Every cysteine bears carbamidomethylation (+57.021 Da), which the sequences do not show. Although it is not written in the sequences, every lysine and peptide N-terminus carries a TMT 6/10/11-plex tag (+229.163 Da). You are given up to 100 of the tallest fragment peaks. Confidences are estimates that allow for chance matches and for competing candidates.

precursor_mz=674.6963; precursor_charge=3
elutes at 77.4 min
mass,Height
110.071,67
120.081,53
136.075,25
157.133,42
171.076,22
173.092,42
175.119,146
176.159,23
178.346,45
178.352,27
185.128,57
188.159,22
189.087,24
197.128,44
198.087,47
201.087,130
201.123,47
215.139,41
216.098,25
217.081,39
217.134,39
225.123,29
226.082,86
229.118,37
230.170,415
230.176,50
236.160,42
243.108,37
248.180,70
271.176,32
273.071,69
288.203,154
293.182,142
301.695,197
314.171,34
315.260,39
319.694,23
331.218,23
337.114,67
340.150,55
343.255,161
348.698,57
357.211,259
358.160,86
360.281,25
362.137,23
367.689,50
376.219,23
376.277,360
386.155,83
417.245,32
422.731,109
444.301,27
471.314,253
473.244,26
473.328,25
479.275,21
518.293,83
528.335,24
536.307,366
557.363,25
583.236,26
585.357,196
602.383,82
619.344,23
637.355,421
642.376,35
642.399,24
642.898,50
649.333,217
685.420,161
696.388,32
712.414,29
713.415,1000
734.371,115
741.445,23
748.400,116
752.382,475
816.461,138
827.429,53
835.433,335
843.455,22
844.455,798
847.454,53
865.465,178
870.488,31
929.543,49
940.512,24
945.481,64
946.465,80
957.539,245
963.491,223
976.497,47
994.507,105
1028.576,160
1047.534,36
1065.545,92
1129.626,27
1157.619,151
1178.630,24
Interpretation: LQNQMLAELDTCK
Match confidence: 99%
Calculated mass: 2021.0691 Da
Explained intensity: 65%
From protein: EMILIN-2 (Emilin2, Q8K482)
Residues: 676-688
Taxon: Mus musculus
Interpreted peaks: 713.415 = b4, 844.455 = b5, 752.382 = y4, 637.355 = y3, 230.170 = cleaved tag, 536.307 = y2, 376.277 = y1, 471.314 = b2, 957.539 = b6, 585.357 = b3, 865.465 = y5, 685.420 = a4, 343.255 = b1, 1028.576 = b7, 1157.619 = b8, 816.461 = a5, 201.087 = AE internal, 734.371 = y4-H2O, 994.507 = y6, 1065.545 = y7, 358.160 = ELD internal, 518.293 = y2-H2O, 185.128 = LA internal, 340.150 = ELD-H2O internal, 827.429 = b5-NH3, 847.454 = y5-H2O, 367.689 = y4-H2O++, 929.543 = a6, 201.123 = LD-CO internal, 976.497 = y6-H2O, 173.092 = AE-CO internal, 157.133 = LA-CO internal, 217.081 = DT internal, 315.260 = a1, 243.108 = QN internal, 229.118 = LD internal, 1047.534 = y7-H2O, 314.171 = LAE internal, 696.388 = b4-NH3, 1129.626 = a8, 557.363 = a3, 189.087 = DT-CO internal, 940.512 = b6-NH3, 1178.630 = y8, 619.344 = y3-H2O

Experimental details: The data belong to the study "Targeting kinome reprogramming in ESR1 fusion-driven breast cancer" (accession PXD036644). Species listed for the study: Homo sapiens and Mus musculus. Recorded for this sample: material: patient-derived xenograft tumor; clinical group: ER-positive breast cancer; fraction: 04. The protease used was trypsin. The instrument was LTQ Orbitrap, and the fragmentation method was HCD.